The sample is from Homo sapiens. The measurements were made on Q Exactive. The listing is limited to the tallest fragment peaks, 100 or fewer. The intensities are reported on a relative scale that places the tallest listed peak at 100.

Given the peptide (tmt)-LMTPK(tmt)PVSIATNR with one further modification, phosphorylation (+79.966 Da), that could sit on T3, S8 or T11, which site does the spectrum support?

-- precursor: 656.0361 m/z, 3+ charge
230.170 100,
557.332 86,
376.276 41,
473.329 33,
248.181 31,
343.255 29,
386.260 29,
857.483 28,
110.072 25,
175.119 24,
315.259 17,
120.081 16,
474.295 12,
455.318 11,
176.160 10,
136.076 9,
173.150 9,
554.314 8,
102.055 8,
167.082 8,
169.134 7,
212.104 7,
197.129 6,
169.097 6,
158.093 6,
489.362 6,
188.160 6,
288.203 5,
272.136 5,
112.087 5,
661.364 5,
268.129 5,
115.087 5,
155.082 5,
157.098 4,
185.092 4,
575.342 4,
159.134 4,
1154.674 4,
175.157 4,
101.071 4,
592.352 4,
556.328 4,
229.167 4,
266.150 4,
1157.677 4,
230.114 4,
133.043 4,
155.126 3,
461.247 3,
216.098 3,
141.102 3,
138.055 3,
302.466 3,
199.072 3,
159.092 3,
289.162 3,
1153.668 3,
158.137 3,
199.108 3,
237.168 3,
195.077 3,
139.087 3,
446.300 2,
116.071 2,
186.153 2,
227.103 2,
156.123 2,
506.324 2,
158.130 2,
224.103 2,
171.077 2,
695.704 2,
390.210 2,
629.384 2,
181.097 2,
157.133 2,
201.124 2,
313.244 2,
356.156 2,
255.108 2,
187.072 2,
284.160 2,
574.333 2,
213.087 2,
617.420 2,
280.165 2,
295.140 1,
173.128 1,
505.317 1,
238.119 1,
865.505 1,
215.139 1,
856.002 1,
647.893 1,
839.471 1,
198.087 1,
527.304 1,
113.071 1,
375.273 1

Position of the modification: T3. Written out: (tmt)-LMT(ph)PK(tmt)PVSIATNR. What is seen for y6 at 661.364 and y8 at 857.483 fits T3 and does not fit S8. Ion(s) y4 at 461.247, y6 at 661.364 and y8 at 857.483: match for T3, no match for T11.

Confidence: 0.99
Marked peaks: R-NH3 immonium at 112.087, y1-NH3 at 158.093, y1 at 175.119, cleaved tag at 230.170, PVS-H2O internal at 266.150, y2-NH3 at 272.136, PVS internal at 284.160, y2 at 289.162, a1 at 315.259, b1 at 343.255, y3 at 390.210, a2 at 446.300, y4 at 461.247, b2 at 474.295, b5-H3PO4++ at 506.324, b3-H3PO4 at 557.332, y5 at 574.333, y6 at 661.364, b11++ at 839.471, y8 at 857.483